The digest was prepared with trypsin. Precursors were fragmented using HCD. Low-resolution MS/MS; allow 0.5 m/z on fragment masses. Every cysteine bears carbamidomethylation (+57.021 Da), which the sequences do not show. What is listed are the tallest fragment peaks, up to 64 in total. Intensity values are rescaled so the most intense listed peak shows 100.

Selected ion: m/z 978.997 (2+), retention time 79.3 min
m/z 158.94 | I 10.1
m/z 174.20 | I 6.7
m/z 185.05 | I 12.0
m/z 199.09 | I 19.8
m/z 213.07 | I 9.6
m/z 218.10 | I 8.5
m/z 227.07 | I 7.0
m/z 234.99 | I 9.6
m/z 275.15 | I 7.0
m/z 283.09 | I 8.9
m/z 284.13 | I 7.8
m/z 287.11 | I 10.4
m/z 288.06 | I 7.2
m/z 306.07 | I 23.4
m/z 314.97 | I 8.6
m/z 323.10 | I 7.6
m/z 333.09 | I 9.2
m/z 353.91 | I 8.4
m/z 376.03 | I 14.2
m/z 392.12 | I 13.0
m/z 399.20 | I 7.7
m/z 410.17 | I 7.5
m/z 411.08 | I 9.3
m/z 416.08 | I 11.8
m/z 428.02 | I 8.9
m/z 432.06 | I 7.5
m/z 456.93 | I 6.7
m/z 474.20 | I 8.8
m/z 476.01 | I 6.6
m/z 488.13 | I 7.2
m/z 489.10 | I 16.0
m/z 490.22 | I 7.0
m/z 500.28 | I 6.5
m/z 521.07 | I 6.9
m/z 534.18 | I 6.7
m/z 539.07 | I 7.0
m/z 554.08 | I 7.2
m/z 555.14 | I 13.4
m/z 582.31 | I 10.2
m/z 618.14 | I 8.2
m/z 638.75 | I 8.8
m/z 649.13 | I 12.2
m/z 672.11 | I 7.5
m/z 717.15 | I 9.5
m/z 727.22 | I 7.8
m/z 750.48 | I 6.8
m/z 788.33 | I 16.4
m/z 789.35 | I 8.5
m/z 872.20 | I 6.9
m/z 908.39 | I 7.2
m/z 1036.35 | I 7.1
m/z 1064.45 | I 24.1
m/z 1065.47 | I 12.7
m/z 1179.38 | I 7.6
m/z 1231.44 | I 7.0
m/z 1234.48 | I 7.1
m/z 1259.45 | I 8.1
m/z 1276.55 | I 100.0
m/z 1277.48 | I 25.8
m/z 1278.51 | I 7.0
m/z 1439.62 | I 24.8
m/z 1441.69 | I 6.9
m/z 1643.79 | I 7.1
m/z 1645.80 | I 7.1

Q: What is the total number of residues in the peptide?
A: Its length is 16 residues.

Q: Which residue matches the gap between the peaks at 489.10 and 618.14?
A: gap=129.04; residue=glutamate (E); residue mass=129.04

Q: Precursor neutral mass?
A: Subtract 1.00728 from the m/z and multiply the result by 2: 1955.979 Da.

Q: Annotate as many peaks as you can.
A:
y3: 489.10
y4: 618.14
y5: 717.15
y6: 788.33
y8: 1064.45
y9: 1179.38
y10: 1276.55
y10^2: 638.75
y11: 1439.62
y13: 1643.79
b2: 213.07
y10-NH3: 1259.45
b5-H2O: 500.28
a2: 185.05
a7: 750.48
Imm-W: 158.94
y6 M+1: 789.35
y8 M+1: 1065.47
y10 M+1: 1277.48

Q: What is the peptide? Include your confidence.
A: LVTGFYPDYIAVEWQR
Estimated probability: 0.99

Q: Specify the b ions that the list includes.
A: b2.